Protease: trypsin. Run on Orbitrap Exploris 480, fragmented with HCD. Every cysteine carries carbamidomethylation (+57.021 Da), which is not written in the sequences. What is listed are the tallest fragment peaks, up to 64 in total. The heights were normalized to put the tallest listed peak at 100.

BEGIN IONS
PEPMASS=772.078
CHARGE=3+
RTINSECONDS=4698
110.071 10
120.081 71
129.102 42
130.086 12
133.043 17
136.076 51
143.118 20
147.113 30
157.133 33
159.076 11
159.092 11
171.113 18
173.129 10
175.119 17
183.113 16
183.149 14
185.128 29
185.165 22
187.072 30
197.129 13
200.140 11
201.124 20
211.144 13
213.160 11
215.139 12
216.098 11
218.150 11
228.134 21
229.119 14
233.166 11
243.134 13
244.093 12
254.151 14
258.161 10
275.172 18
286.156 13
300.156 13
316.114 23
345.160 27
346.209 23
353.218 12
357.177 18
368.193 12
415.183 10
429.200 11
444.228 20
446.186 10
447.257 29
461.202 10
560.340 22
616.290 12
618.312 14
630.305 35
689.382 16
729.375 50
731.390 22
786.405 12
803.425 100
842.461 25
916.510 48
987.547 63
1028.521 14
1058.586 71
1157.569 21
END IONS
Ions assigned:
y8	803.425
y11	1058.586
y10	987.547
b6	729.375
y9	916.510
y1-H2O	129.102
b5	630.305
a2	157.133
GE internal	187.072
y1	147.113
b2	185.128
y5	447.257
b3	345.160
b7	842.461
GEE internal	316.114
y4	346.209
VI-CO internal	185.165
y6	560.340
b10	1157.569
IN internal	228.134
b4	444.228
IG-CO internal	143.118
y2-NH3	201.124
y3	275.172
INE internal	357.177
IG internal	171.113
Imm-C(cam)	133.043
y7	689.382
b9	1028.521
EV internal	229.119
IGE internal	300.156
VW internal	286.156
LT-H2O internal	197.129
EL internal	243.134
y1-NH3	130.086
y8-NH3	786.405
NE internal	244.093
LT internal	215.139
NE-CO internal	216.098
GE-CO internal	159.076
VI internal	213.160
Imm-W	159.092
IGEE internal	429.200
y2-H2O	200.140
y2	218.150
VW-CO internal	258.161
CVW internal	446.186
GEEV internal	415.183
Candidate peptides:
#1 LACVWVIGEEVAAINELTAGAK (0.99)
Modifications: only the fixed ones | Monoisotopic mass: 2313.2039 Da | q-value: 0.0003 | Measured neutral mass: 2313.212 Da | Residues the ladder does not order: L1-A2, G8-E9